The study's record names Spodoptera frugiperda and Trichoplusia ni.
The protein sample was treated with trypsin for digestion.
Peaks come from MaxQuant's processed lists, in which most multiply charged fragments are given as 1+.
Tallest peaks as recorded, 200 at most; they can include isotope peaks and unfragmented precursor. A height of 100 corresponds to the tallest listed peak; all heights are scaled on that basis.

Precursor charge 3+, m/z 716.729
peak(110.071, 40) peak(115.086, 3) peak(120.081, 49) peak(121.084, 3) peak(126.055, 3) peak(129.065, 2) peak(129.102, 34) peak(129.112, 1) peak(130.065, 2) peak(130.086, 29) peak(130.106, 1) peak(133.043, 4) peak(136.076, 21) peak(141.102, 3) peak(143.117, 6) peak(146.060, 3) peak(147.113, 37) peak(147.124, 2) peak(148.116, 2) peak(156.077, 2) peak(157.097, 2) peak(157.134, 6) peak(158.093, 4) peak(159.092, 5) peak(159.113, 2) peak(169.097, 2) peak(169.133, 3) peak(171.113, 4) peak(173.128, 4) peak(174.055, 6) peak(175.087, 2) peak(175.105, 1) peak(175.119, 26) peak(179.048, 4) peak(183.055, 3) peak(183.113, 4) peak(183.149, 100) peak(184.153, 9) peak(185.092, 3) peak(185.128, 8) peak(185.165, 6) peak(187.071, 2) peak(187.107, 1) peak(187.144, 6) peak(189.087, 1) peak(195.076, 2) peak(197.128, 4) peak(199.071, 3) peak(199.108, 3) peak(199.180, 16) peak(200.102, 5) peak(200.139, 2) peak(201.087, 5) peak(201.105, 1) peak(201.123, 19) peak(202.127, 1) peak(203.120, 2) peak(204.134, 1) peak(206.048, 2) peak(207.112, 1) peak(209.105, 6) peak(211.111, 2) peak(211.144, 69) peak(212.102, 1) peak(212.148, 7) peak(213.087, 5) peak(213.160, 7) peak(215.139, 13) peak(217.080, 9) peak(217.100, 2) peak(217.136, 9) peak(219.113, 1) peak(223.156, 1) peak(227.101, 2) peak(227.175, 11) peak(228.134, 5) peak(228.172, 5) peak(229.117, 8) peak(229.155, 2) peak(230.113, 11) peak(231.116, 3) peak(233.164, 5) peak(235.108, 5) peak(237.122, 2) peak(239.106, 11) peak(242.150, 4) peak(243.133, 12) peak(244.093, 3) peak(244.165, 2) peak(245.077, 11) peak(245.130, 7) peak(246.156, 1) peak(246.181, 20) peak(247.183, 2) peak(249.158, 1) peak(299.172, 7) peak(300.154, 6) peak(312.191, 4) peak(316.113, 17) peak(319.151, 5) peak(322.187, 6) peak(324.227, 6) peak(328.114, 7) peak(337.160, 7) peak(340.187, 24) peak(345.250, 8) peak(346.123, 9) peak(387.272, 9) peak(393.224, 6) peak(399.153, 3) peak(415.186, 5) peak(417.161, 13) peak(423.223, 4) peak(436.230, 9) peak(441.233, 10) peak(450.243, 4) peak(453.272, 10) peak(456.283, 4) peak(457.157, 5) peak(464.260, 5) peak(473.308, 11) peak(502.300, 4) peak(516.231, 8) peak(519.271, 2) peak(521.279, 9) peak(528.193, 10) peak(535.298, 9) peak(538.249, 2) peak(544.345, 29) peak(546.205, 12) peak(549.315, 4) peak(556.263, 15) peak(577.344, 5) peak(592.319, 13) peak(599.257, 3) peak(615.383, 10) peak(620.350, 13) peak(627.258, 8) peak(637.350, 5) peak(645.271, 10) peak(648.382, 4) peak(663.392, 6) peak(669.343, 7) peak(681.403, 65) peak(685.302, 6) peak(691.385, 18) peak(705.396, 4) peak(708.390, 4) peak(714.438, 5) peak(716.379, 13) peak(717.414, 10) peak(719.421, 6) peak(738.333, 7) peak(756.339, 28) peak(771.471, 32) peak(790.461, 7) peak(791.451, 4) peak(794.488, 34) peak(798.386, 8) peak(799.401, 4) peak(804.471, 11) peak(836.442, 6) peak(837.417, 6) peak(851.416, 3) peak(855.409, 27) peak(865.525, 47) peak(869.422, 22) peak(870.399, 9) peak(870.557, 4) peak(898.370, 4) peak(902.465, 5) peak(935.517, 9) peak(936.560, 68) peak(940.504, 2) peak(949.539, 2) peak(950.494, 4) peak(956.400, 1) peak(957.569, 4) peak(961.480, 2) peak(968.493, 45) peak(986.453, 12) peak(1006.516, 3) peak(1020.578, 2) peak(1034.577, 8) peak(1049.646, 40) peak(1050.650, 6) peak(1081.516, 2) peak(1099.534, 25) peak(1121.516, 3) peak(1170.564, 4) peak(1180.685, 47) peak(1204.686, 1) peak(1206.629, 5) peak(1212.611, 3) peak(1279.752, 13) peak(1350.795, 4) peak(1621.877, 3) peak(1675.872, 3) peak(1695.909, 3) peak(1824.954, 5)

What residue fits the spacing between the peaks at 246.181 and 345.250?
A residue mass of 99.068, that of valine (V), matches the observed gap of 99.069.

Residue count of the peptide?
Residue count: 20.

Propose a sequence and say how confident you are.
LPIETDEAVMLAALHAQVVK (99%)

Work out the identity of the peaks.
- 147.113: y1
- 246.181: y2
- 345.250: y3
- 173.128: y3^2+
- 473.308: y4
- 544.345: y5
- 681.403: y6
- 794.488: y7
- 865.525: y8
- 936.560: y9
- 1049.646: y10
- 1180.685: y11
- 1279.752: y12
- 1350.795: y13
- 1695.909: y16
- 1824.954: y17
- 211.144: b2
- 324.227: b3
- 453.272: b4
- 669.343: b6
- 798.386: b7
- 869.422: b8
- 968.493: b9
- 1099.534: b10
- 1212.611: b11
- 1675.872: b16
- 902.465: b17^2+
- 129.102: y1-H2O
- 130.086: y1-NH3
- 228.172: y2-H2O
- 229.155: y2-NH3
- 456.283: y4-NH3
- 851.416: b8-H2O
- 1081.516: b10-H2O
- 183.149: a2
- 143.117: AV-CO internal
- 157.134: LA-CO internal
- 171.113: AV internal
- 185.128: LA internal
- 189.087: TD-CO internal
- 199.071: TD-H2O internal
- 200.102: AQ internal
- 200.139: QV-CO internal
- 201.087: EA internal
- 203.120: VM-CO internal
- 209.105: HA internal
- 215.139: IE-CO internal
- 217.080: TD internal
- 217.136: ML-CO internal
- 228.134: QV internal
- 231.116: VM internal
- 243.133: IE internal
- 245.077: DE internal
- 245.130: ML internal
- 299.172: AQV internal
- 300.154: EAV internal
- 316.113: DEA internal
- 322.187: ALH internal
- 328.114: ETD-H2O internal
- 337.160: HAQ internal
- 340.187: PIE internal
- 346.123: ETD internal
- 393.224: AALH internal
- 417.161: TDEA internal
- 436.230: HAQV internal
- 441.233: PIET internal
- 450.243: LHAQ internal
- 556.263: PIETD internal
- 685.302: PIETDE internal
- 110.071: immonium H
- 148.116: y1 iso1
- 184.153: a2 iso1
- 201.105: AQ internal iso1
- 212.148: b2 iso1
- 247.183: y2 iso1
- 1050.650: y10 iso1

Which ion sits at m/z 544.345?
Ion: y5. m/z: 544.345. Corresponds to the last 5 residues (AQVVK), charge 1+.

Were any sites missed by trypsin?
Missed sites: 0.

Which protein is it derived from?
Myosin-I heavy chain isoform X1 (LOC118275869, A0A9R0EQR9, Spodoptera frugiperda), residues 2085 to 2104; the same sequence is also encoded elsewhere (other genes: 1).

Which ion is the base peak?
At m/z 183.149 the ion is a2, which denotes the first 2 residues (LP), charge 1+, minus CO.